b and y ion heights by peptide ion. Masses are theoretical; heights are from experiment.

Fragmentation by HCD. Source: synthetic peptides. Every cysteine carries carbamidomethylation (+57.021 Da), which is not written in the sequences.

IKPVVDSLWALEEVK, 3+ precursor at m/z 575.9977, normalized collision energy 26
147.1128 11 y1
242.1863 17 b2
246.1812 11 y2
309.1789 6 y5 2+
344.6974 6 y6 2+
370.2211 5 b7 2+
375.2238 10 y3
437.7371 34 y7 2+
438.3075 3 b4
494.2791 2 y8 2+
504.2664 28 y4
519.8027 10 b9 2+
555.3213 6 b10 2+
611.8633 2 b11 2+
617.3505 64 y5
652.4028 6 b6
688.3876 100 y6
739.4349 31 b7
742.9034 16 y13 2+
806.9509 2 y14 2+
852.5189 53 b8
874.4669 79 y7
987.5510 2 y8
1038.5983 10 b9
1109.6354 8 b10
1189.6100 2 y10
1288.6783 6 y11

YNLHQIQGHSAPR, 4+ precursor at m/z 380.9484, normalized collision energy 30
175.1190 20 y1
272.1717 25 y2
278.1135 9 b2
284.1535 24 y5 2+
312.6642 7 y6 2+
343.2088 26 y3
376.6935 9 y7 2+
377.5320 45 y10 3+
385.2032 2 b6 2+
415.2267 8 y11 3+
430.2408 100 y4
433.2356 15 y8 2+
453.2410 9 y12 3+
497.2649 17 y9 2+
565.7943 24 y10 2+
567.2997 20 y5
624.3212 41 y6
752.3798 23 y7
865.4639 21 y8
993.5225 6 y9

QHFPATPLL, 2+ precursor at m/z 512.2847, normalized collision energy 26
132.1019 28 y1
245.1860 10 y2
266.1248 11 b2
341.6690 10 b6 2+
342.2387 84 y3
390.1954 55 b7 2+
413.1932 36 b3
443.2864 5 y4
446.7374 11 b8 2+
510.2459 1 b4
581.2831 5 b5
611.3763 2 y6
682.3307 100 b6
758.4447 1 y7
779.3835 3 b7
892.4676 31 b8